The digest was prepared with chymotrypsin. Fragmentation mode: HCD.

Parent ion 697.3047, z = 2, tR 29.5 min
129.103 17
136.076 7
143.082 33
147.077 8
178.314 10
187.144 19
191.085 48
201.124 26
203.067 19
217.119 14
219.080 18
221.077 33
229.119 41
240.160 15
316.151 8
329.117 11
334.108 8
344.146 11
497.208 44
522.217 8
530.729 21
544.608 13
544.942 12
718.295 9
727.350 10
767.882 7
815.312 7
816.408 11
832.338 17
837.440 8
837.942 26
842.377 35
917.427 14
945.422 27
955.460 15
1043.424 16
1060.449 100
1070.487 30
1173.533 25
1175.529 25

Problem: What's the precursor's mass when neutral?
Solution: Result 1392.595 Da; calc: (m/z − 1.00728) × 2.

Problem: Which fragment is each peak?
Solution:
mz,ion
221.077,y2
1175.529,y10
219.080,b2
334.108,b3
718.295,b6
832.338,b7
945.422,b8
1060.449,b9
530.729,b9++
1173.533,b10
203.067,y2-H2O
316.151,y3-H2O
815.312,b7-NH3
1043.424,b9-NH3
522.217,b9-NH3++
191.085,a2
917.427,a8
201.124,internal LD-CO
229.119,internal LD
344.146,internal DLD

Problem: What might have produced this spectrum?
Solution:
  SMDNNRNLDLDS (0.99)

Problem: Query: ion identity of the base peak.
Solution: What appears at m/z 1060.449 is b9, namely the first 9 residues (SMDNNRNLD), charge 1+.

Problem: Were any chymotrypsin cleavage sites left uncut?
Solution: The enzyme failed to cut after L8 and L10, giving a count of 2.

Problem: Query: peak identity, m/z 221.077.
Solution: m/z 221.077 is labelled y2, which refers to the last 2 residues (DS), charge 1+.

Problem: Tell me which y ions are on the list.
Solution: y2 and y10.